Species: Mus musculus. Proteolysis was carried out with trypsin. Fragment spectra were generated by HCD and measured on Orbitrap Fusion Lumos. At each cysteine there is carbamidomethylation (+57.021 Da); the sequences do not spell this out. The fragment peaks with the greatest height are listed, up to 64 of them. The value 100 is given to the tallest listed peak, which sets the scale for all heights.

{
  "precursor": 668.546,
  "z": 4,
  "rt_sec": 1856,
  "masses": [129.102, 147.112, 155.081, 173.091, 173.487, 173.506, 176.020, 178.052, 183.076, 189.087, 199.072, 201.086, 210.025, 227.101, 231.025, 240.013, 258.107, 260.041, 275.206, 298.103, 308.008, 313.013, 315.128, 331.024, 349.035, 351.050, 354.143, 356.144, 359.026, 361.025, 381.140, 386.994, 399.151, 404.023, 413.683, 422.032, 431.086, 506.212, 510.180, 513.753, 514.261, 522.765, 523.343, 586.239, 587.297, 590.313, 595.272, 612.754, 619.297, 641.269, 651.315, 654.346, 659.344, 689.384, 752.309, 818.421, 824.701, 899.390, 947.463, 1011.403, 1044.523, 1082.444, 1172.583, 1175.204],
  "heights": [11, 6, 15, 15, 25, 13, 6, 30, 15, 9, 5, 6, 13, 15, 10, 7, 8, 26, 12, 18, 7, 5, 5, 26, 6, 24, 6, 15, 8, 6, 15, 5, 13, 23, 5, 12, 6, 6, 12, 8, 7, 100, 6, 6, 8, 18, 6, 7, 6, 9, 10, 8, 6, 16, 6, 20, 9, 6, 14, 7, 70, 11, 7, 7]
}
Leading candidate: EADTEANHTESGQEGAPEEVADEKK
Estimated probability: 90%
Molecular formula: C107H167N31O49
Theoretical neutral mass: 2670.1529 Da
Explained intensity: 48%
Bonds covered: 10 of 24
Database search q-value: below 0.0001
Protein: Condensin complex subunit 2 (Ncaph, Q8C156)
Measured neutral mass: 2670.155 Da
Peaks accounted for:
- 522.77: y9^2
- 1044.52: y9
- 818.42: y7
- 590.31: y5
- 298.10: b3-H2O
- 689.38: y6
- 356.14: internal PEE
- 173.09: a2
- 227.10: internal PE
- 183.08: b2-H2O
- 947.46: y8
- 399.15: b4-H2O
- 275.21: y2
- 129.10: y1-H2O
- 651.32: y12^2
- 513.75: y9-H2O^2
- 258.11: internal QE
- 1172.58: y11
- 612.75: b12-H2O^2
- 147.11: y1
- 201.09: b2
- 315.13: internal EAN